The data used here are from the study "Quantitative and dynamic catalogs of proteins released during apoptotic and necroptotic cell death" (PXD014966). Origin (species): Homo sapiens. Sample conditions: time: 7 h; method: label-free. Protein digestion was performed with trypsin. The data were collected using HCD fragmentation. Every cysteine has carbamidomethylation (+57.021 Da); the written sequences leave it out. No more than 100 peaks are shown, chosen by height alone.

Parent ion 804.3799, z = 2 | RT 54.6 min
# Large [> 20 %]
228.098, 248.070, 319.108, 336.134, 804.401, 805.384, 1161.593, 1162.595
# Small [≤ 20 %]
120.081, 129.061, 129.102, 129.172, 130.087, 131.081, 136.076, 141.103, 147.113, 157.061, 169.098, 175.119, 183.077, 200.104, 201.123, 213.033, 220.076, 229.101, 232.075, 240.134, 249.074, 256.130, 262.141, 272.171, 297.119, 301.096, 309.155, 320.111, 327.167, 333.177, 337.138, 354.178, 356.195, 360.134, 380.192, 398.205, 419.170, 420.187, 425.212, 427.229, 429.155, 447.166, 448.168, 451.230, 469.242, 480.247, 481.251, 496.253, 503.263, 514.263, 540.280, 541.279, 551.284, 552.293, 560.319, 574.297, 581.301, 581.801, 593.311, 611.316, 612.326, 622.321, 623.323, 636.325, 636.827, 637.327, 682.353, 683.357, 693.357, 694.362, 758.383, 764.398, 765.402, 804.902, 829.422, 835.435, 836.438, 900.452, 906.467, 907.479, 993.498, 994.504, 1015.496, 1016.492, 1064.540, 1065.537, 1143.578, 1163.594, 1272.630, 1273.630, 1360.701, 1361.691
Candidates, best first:
* SCAQPASAAAAAAFADK	99%
Modified residues: only the fixed ones
Formula: C67H106N20O24S
Theoretical neutral mass: 1606.7410 Da
Matched intensity: 65%
Bond coverage: 15 of 16
Measured neutral mass: 1606.745 Da
Residues whose order the peaks leave open: S1-C2
Annotation:
| m/z | ion |
|---|---|
| 120.08 | F immonium |
| 129.10 | y(1)-H2O |
| 130.09 | y(1)-NH3 |
| 141.10 | int PA-CO |
| 147.11 | y(1) |
| 169.10 | int PA |
| 200.10 | int AQ |
| 220.08 | a(2) |
| 232.08 | int CA |
| 248.07 | b(2) |
| 249.07 | b(2) M+1 |
| 256.13 | int PAS |
| 262.14 | y(2) |
| 301.10 | b(3)-H2O |
| 319.11 | b(3) |
| 320.11 | b(3) M+1 |
| 327.17 | int PASA |
| 333.18 | y(3) |
| 360.13 | int CAQ |
| 398.21 | int PASAA |
| 419.17 | a(4) |
| 429.16 | b(4)-H2O |
| 447.17 | b(4) |
| 448.17 | b(4) M+1 |
| 469.24 | int PASAAA |
| 480.25 | y(4) |
| 481.25 | y(4) M+1 |
| 551.28 | y(5) |
| 581.30 | y(13)^2 |
| 581.80 | y(13)^2 M+1 |
| 622.32 | y(6) |
| 623.32 | y(6) M+1 |
| 636.33 | y(14)-H2O^2 |
| 636.83 | y(14)-H2O^2 M+1 |
| 637.33 | y(14)-H2O^2 M+2 |
| 693.36 | y(7) |
| 694.36 | y(7) M+1 |
| 764.40 | y(8) |
| 765.40 | y(8) M+1 |
| 835.44 | y(9) |
| 836.44 | y(9) M+1 |
| 906.47 | y(10) |
| 993.50 | y(11) |
| 994.50 | y(11) M+1 |
| 1064.54 | y(12) |
| 1065.54 | y(12) M+1 |
| 1143.58 | y(13)-H2O |
| 1161.59 | y(13) |
| 1162.60 | y(13) M+1 |
| 1163.59 | y(13) M+2 |
| 1272.63 | y(14)-NH3 |
| 1273.63 | y(14)-NH3 M+1 |
| 1360.70 | y(15) |